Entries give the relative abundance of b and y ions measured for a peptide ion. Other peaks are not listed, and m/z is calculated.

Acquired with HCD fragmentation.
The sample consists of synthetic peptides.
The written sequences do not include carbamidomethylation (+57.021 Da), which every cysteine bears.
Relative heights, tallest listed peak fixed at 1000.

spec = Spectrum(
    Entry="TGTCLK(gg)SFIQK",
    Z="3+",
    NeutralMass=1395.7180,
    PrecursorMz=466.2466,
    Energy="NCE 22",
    peaks=[(147.113, 190, "y1+"), (159.076, 200, "b2+"), (260.124, 50, "b3+"), (268.166, 20, "y4++"), (275.171, 140, "y2+"), (311.682, 40, "y5++"), (388.192, 190, "b6++"), (388.255, 230, "y3+"), (420.155, 100, "b4+"), (431.708, 30, "b7++"), (432.751, 370, "y6++"), (489.293, 110, "y7++"), (505.242, 110, "b8++"), (533.239, 190, "b5+"), (535.324, 250, "y4+"), (561.784, 30, "b9++"), (569.308, 180, "y8++"), (619.832, 460, "y9++"), (622.356, 1000, "y5+"), (625.814, 40, "b10++"), (648.342, 390, "y10++"), (775.377, 30, "b6+"), (862.409, 20, "b7+"), (864.494, 60, "y6+"), (977.578, 20, "y7+"), (1009.477, 30, "b8+"), (1122.561, 10, "b9+")]
)

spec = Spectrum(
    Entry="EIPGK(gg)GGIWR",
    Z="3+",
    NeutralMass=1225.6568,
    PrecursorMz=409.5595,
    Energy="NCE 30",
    peaks=[(175.119, 250, "y1+"), (243.134, 100, "b2+"), (361.198, 230, "y2+"), (397.208, 130, "b4+"), (415.735, 60, "y6++"), (444.246, 90, "y7++"), (474.282, 60, "y3+"), (492.772, 1000, "y8++"), (531.304, 100, "y4+"), (588.325, 550, "y5+"), (830.463, 130, "y6+"), (887.485, 340, "y7+")]
)

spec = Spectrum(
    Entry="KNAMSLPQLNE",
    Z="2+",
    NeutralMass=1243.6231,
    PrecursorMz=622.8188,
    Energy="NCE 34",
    peaks=[(148.060, 200, "y1+"), (243.145, 90, "b2+"), (262.103, 500, "y2+"), (314.182, 60, "b3+"), (323.173, 20, "b6++"), (371.699, 50, "b7++"), (375.187, 100, "y3+"), (435.729, 30, "b8++"), (445.223, 110, "b4+"), (492.271, 30, "b9++"), (503.246, 20, "y4+"), (532.255, 110, "b5+"), (600.299, 390, "y5+"), (645.339, 1000, "b6+"), (713.383, 60, "y6+"), (742.392, 80, "b7+"), (870.450, 430, "b8+"), (983.534, 100, "b9+")]
)

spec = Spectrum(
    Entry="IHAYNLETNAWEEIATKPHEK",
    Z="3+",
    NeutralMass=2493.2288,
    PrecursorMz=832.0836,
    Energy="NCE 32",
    peaks=[(147.113, 205, "y1+"), (207.111, 51, "y3++"), (243.129, 51, "b4++"), (251.150, 820, "b2+"), (276.155, 103, "y2+"), (300.150, 77, "b5++"), (322.187, 461, "b3+"), (405.727, 51, "y7++"), (413.214, 154, "y3+"), (421.214, 51, "b7++"), (471.738, 51, "b8++"), (485.251, 51, "b4+"), (510.267, 1000, "y4+"), (526.790, 51, "y9++"), (564.278, 154, "b10++"), (591.312, 77, "y10++"), (599.294, 205, "b5+"), (638.362, 179, "y5+"), (657.317, 77, "b11++"), (684.351, 77, "y11++"), (712.378, 231, "b6+"), (739.410, 308, "y6+"), (786.360, 51, "b13++"), (810.447, 564, "y7+"), (827.415, 77, "y14++"), (841.420, 179, "b7+"), (878.420, 51, "b15++"), (891.936, 51, "y15++"), (923.531, 282, "y8+"), (942.468, 51, "b8+"), (948.479, 51, "y16++"), (1005.500, 77, "y17++"), (1052.573, 333, "y9+"), (1056.511, 103, "b9+"), (1087.032, 77, "y18++"), (1122.550, 205, "y19++"), (1127.548, 385, "b10+"), (1181.616, 359, "y10+"), (1313.627, 77, "b11+"), (1367.695, 128, "y11+"), (1438.733, 103, "y12+"), (1442.670, 51, "b12+"), (1571.713, 51, "b13+")]
)

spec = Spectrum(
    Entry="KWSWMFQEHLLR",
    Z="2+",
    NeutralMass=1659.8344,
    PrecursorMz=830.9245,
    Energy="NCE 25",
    peaks=[(175.119, 250, "y1+"), (288.203, 140, "y2+"), (315.182, 230, "b2+"), (401.287, 130, "y3+"), (402.214, 160, "b3+"), (538.346, 210, "y4+"), (588.293, 110, "b4+"), (630.321, 90, "y9++"), (667.389, 150, "y5+"), (673.837, 300, "y10++"), (719.333, 100, "b5+"), (766.877, 640, "y11++"), (795.447, 260, "y6+"), (866.402, 60, "b6+"), (942.516, 510, "y7+"), (994.460, 50, "b7+"), (1073.556, 480, "y8+"), (1123.503, 80, "b8+"), (1259.635, 340, "y9+"), (1346.667, 1000, "y10+"), (1486.730, 110, "b11+"), (1532.747, 220, "y11+")]
)

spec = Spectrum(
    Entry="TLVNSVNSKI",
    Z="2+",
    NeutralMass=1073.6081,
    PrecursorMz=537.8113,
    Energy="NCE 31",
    peaks=[(132.102, 40, "y1+"), (215.139, 940, "b2+"), (260.197, 90, "y2+"), (314.207, 80, "b3+"), (347.229, 80, "y3+"), (428.250, 20, "b4+"), (461.272, 220, "y4+"), (515.282, 20, "b5+"), (560.340, 70, "y5+"), (647.372, 290, "y6+"), (761.415, 740, "y7+"), (860.484, 1000, "y8+"), (973.568, 30, "y9+")]
)

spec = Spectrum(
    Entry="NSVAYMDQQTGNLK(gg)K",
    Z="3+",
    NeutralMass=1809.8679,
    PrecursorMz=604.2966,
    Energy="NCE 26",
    peaks=[(147.113, 270, "y1+"), (202.082, 380, "b2+"), (301.151, 430, "b3+"), (372.188, 100, "b4+"), (387.727, 50, "y6++"), (389.251, 110, "y2+"), (502.335, 90, "y3+"), (515.786, 40, "y8++"), (535.251, 70, "b5+"), (573.299, 120, "y9++"), (616.378, 110, "y4+"), (638.819, 300, "y10++"), (673.399, 430, "y5+"), (720.351, 1000, "y11++"), (755.870, 970, "y12++"), (774.447, 500, "y6+"), (805.404, 510, "y13++"), (832.888, 210, "b14++"), (848.920, 130, "y14++"), (902.505, 200, "y7+"), (1030.564, 80, "y8+"), (1145.591, 180, "y9+"), (1276.631, 90, "y10+")]
)

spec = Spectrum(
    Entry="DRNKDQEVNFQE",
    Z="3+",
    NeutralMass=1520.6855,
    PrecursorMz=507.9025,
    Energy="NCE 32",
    peaks=[(148.060, 990, "y1+"), (272.135, 60, "b2+"), (379.183, 60, "b6++"), (386.178, 90, "b3+"), (443.704, 390, "b7++"), (493.239, 390, "b8++"), (514.273, 70, "b4+"), (550.260, 1000, "b9++"), (623.794, 340, "b10++"), (629.300, 230, "b5+"), (757.359, 120, "b6+"), (886.401, 180, "b7+"), (985.470, 120, "b8+"), (1099.513, 60, "b9+")]
)

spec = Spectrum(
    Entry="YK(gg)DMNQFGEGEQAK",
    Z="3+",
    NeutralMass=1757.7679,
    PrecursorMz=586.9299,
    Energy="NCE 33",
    peaks=[(136.074, 150, "imm Y"), (147.113, 80, "y1+"), (218.150, 70, "y2+"), (346.208, 80, "y3+"), (383.663, 160, "b5++"), (406.208, 60, "b2+"), (447.692, 50, "b6++"), (475.251, 30, "y4+"), (521.235, 80, "b3+"), (532.273, 360, "y5+"), (652.276, 140, "b4+"), (661.315, 160, "y6+"), (718.337, 1000, "y7+"), (766.319, 110, "b5+"), (865.405, 280, "y8+"), (894.377, 180, "b6+")]
)

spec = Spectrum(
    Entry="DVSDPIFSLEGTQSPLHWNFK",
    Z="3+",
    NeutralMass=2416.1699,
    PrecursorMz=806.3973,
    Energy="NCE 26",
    peaks=[(147.113, 31, "y1+"), (215.103, 598, "b2+"), (294.181, 41, "y2+"), (302.135, 82, "b3+"), (408.224, 62, "y3+"), (417.162, 124, "b4+"), (514.214, 31, "b5+"), (594.303, 93, "y4+"), (627.298, 21, "b6+"), (657.833, 72, "y11++"), (722.354, 72, "y12++"), (731.362, 62, "y5+"), (778.896, 72, "y13++"), (822.412, 247, "y14++"), (895.947, 464, "y15++"), (941.499, 175, "y7+"), (952.489, 93, "y16++"), (1001.015, 1000, "y17++"), (1028.531, 113, "y8+"), (1058.529, 206, "y18++"), (1102.045, 855, "y19++"), (1103.526, 41, "b10+"), (1156.590, 62, "y9+"), (1257.637, 62, "y10+"), (1314.659, 113, "y11+"), (1443.702, 62, "y12+")]
)

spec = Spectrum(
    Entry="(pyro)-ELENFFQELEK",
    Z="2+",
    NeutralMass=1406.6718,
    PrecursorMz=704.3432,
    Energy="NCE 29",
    peaks=[(147.113, 180, "y1+"), (225.123, 220, "b2+"), (276.155, 200, "y2+"), (354.166, 200, "b3+"), (389.239, 180, "y3+"), (468.209, 340, "b4+"), (470.742, 30, "y7++"), (518.282, 300, "y4+"), (527.764, 30, "y8++"), (592.285, 10, "y9++"), (615.277, 650, "b5+"), (646.341, 470, "y5+"), (762.346, 50, "b6+"), (793.409, 1000, "y6+"), (890.404, 10, "b7+"), (940.477, 320, "y7+"), (1019.447, 50, "b8+"), (1054.520, 190, "y8+"), (1183.563, 10, "y9+")]
)

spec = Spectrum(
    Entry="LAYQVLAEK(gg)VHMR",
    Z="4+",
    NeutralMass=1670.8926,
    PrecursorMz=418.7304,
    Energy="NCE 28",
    peaks=[(175.119, 80, "y1+"), (185.128, 110, "b2+"), (306.159, 120, "y2+"), (328.840, 20, "y7+++"), (348.192, 60, "b3+"), (366.534, 30, "y8+++"), (392.716, 140, "y5++"), (443.218, 290, "y3+"), (457.237, 170, "y6++"), (476.250, 250, "b4+"), (492.756, 1000, "y7++"), (542.287, 220, "y4+"), (549.298, 370, "y8++"), (575.319, 170, "b5+"), (598.832, 130, "y9++"), (662.861, 50, "y10++"), (784.425, 130, "y5+"), (913.467, 70, "y6+"), (984.504, 60, "y7+"), (1097.588, 10, "y8+")]
)

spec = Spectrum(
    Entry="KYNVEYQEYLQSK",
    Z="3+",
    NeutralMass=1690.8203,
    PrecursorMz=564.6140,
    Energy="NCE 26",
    peaks=[(136.074, 730, "imm Y"), (147.113, 50, "y1+"), (234.145, 170, "y2+"), (238.147, 10, "y4++"), (317.663, 20, "b5++"), (319.679, 70, "y5++"), (362.203, 170, "y3+"), (399.195, 70, "b6++"), (406.208, 140, "b3+"), (448.230, 60, "y7++"), (463.224, 120, "b7++"), (475.287, 410, "y4+"), (505.277, 200, "b4+"), (527.746, 90, "b8++"), (529.761, 50, "y8++"), (609.277, 30, "b9++"), (634.320, 870, "b5+"), (638.351, 760, "y5+"), (643.817, 20, "y10++"), (767.393, 1000, "y6+"), (797.383, 480, "b6+"), (895.452, 140, "y7+"), (925.441, 170, "b7+"), (1054.484, 120, "b8+"), (1058.515, 40, "y8+"), (1217.547, 40, "b9+")]
)